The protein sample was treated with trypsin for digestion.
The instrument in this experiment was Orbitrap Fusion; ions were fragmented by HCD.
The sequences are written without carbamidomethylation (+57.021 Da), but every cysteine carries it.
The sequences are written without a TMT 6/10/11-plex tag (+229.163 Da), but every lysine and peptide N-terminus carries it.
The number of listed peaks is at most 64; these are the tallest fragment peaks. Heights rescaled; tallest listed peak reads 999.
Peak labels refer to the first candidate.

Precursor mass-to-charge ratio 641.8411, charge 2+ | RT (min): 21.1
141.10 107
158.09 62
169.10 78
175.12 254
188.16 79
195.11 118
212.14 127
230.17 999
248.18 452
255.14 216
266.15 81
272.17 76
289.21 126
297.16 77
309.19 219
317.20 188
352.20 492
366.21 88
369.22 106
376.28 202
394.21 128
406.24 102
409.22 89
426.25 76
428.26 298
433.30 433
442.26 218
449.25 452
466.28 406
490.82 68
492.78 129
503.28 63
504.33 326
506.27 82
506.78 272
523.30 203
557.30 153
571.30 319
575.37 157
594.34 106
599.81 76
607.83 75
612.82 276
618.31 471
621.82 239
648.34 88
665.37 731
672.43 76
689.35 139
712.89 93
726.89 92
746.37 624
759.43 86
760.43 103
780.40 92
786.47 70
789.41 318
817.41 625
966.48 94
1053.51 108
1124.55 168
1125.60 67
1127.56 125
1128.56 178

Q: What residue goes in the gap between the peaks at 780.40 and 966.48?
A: Difference 186.08, in line with tryptophan (W) (residue mass 186.08).

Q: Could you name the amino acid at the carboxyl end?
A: Arginine [R].

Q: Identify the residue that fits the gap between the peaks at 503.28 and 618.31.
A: Peak-to-peak difference 115.03; matches aspartate (D), residue mass 115.03.

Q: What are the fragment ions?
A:
y1 +R	175.12
y2 +P	272.17
y3 +P	369.22
y6 +PAQ	665.37
y7 +D	780.40
y8 +W	966.48
b1 +S	317.20
b2 +W	503.28
b3 +D	618.31
y1-NH3	158.09
y2-NH3	255.14
y3-NH3	352.20
a1	289.21
internal-PAQ	297.16
internal-PAQP	394.21
tag ion	230.17

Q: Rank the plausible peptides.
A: SWDPAQPPR 95%

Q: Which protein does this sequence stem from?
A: Cytochrome P450 2D26 (Cyp2d26, P10634), residues 264 to 272 (not unique: other genes encoding it, 1).

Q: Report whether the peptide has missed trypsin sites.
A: None present.

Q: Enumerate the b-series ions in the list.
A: b1, b2 and b3.

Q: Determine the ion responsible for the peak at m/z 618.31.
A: The signal at m/z 618.31 corresponds to b3, namely the first 3 residues (SWD), charge 1+.